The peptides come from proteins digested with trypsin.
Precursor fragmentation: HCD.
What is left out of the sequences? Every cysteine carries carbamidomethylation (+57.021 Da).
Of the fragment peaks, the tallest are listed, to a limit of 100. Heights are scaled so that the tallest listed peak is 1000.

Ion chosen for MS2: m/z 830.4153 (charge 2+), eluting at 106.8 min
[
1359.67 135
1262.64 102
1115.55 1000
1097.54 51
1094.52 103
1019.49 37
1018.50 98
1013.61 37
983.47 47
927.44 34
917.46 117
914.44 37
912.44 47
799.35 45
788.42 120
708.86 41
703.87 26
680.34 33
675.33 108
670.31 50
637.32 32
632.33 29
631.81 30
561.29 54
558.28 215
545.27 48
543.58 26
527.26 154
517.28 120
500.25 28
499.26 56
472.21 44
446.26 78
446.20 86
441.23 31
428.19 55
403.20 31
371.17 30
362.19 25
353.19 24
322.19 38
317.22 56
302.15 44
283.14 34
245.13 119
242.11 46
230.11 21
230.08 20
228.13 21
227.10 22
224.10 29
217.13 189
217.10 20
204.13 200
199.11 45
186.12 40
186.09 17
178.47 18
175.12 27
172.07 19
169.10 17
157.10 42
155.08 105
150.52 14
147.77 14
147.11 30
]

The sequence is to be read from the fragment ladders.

The precursor appears at m/z 830.4153 with charge 2+; its neutral mass is 1658.816 Da.

y series from the C-terminal end, starting value H2O + H+ (19.018):
y1 147.11: +128.09 = K
y2 204.13: +57.02 = G
y3 317.22: +113.09 = L/I
y4 446.26: +129.04 = E
y5 561.29: +115.03 = D
y6 675.33: +114.04 = N
y7 788.42: +113.09 = L/I
y8 917.46: +129.04 = E
y9 1018.50: +101.04 = T
y10 1115.55: +97.05 = P
y12 1359.67: +244.12 = perhaps F + P, or L/I + M (order unknown)
MH+ - last y ion: 300.15 = an unresolved gap

b ions in order from the N-terminus, measured from a proton (1.007):
b(n) 157.10: +156.09 = perhaps R, or G + V (order unknown)
b(n) 545.27: +388.17 = an unresolved gap

The complement of y 1359.67 lies 144.06 from b 157.10: perhaps G + S (order unknown)

These steps get as far as [156.09 Da][144.06 Da][244.12 Da]PTELNDELGK, leaving the gaps open. Leu and Ile weigh the same, so both are written L.

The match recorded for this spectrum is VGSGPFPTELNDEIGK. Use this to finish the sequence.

VG weighs 156.090, for the gap of 156.09.
SG weighs 144.053, for the gap of 144.06.
PF weighs 244.121, for the gap of 244.12.
Calculated mass 1658.815 Da; observed 1658.816 Da.

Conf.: confident
Ion assignments: 1115.55 y10, 558.28 y10(2+), 204.13 y2, 217.13 internal-PF-CO, 527.26 b6-H2O, 1359.67 y12, 517.28 a6, 788.42 y7, 245.13 internal-PF, 917.46 y8, 675.33 y6, 155.08 internal-GP, 1262.64 y11, 1018.50 y9, 446.26 y4, 317.22 y3, 561.29 y5, 1097.54 y10-H2O, 545.27 b6, 242.11 internal-SGP, 199.11 internal-PT, 302.15 internal-GPF, 472.21 internal-ELND, 157.10 b2, 708.86 y13(2+), 186.12 y2-H2O, 283.14 b4-H2O, 680.34 y12(2+), 441.23 internal-PTEL, 147.11 y1, 631.81 y11(2+), 224.10 internal-SGP-H2O, 228.13 internal-LN, 230.08 internal-ND